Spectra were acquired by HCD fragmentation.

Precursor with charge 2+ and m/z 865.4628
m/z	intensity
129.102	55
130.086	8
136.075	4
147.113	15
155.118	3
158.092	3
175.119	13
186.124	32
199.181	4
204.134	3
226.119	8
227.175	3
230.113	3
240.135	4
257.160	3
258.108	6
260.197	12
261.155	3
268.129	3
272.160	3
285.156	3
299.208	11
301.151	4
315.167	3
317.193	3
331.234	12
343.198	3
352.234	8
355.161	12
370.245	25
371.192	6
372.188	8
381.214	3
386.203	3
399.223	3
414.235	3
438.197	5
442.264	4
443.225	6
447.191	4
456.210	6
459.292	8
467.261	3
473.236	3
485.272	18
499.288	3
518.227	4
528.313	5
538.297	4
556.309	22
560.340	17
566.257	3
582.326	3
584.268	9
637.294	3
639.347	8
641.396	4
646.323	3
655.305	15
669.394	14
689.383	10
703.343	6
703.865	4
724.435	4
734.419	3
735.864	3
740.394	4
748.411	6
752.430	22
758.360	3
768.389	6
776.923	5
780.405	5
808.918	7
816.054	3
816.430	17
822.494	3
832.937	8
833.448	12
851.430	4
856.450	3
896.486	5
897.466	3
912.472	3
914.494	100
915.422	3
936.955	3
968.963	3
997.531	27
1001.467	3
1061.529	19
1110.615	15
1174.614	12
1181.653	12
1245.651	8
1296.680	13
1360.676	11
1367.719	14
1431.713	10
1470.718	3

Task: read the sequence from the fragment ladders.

Given a precursor m/z of 865.4628 and a charge of 2+, the neutral mass equals 1728.911 Da.

y series read C-terminus first; origin at water plus a proton (19.018):
y1 147.113: +128.095 = K
y2 260.197: +113.084 = L/I
y3 331.234: +71.037 = A
y4 459.292: +128.058 = Q
y5 560.340: +101.048 = T
y6 689.383: +129.043 = E
y8 914.494: +225.111 = possibly P + Q (order not shown)
y9 1061.529: +147.035 = M(+15.99)
y10 1174.614: +113.085 = L/I
y11 1245.651: +71.037 = A
y12 1360.676: +115.025 = D
y13 1431.713: +71.037 = A
From: last y ion; to: whole peptide (MH+); difference: 298.21 = an unresolved gap

b series, read from the N-terminus, starting from a proton (1.007):
b? 299.208: +298.201 = an unresolved gap
b? 370.245: +71.037 = A
b? 485.272: +115.027 = D
b? 556.309: +71.037 = A
b? 669.394: +113.085 = L/I
b? 816.430: +147.036 = M(+15.99)
b? 1470.718: +654.288 = an unresolved gap
From the final b ion to the whole peptide (MH+ minus water): 241.19 = possibly K + L/I (order not shown)

Partial sequence: [gap 298.201]ADALM[+15.9949][gap 225.111]ETQALK. Read L as L or I.

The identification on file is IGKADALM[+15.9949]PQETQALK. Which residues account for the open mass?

298.201 = IGK (calculated 298.200)
225.111 = PQ (calculated 225.111)
Its calculated mass is 1728.908 Da, and the precursor gives 1728.911.

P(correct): 99%
What each peak is: 129.10 y1-H2O, 130.09 y1-NH3, 147.11 y1, 186.12 internal GK, 226.12 internal PQ, 230.11 internal TQ, 257.16 internal GKA, 258.11 internal QE, 260.20 y2, 299.21 b3, 301.15 internal TQA, 315.17 internal KAD, 331.23 y3, 352.23 b4-H2O, 355.16 internal PQE, 370.25 b4, 371.19 internal ADAL, 372.19 internal GKAD, 386.20 internal KADA, 414.24 internal TQAL, 442.26 y4-NH3, 447.19 internal DALM[+15.9949], 456.21 internal PQET, 459.29 y4, 467.26 b5-H2O, 485.27 b5, 528.31 a6, 538.30 b6-H2O, 556.31 b6, 560.34 y5, 584.27 internal PQETQ, 641.40 a7, 655.31 internal PQETQA, 669.39 b7, 689.38 y6, 735.86 b14++, 748.41 y14-CH4SO++, 752.43 b8-CH4SO, 776.92 y15-CH4SO++, 780.41 y14++, 808.92 y15++, 816.43 b8, 856.45 prec-H2O++, 896.49 y8-H2O, 897.47 y8-NH3, 914.49 y8, 997.53 y9-CH4SO, 1061.53 y9, 1110.62 y10-CH4SO, 1174.61 y10, 1181.65 y11-CH4SO, 1245.65 y11, 1296.68 y12-CH4SO, 1360.68 y12, 1367.72 y13-CH4SO, 1431.71 y13, 1470.72 b14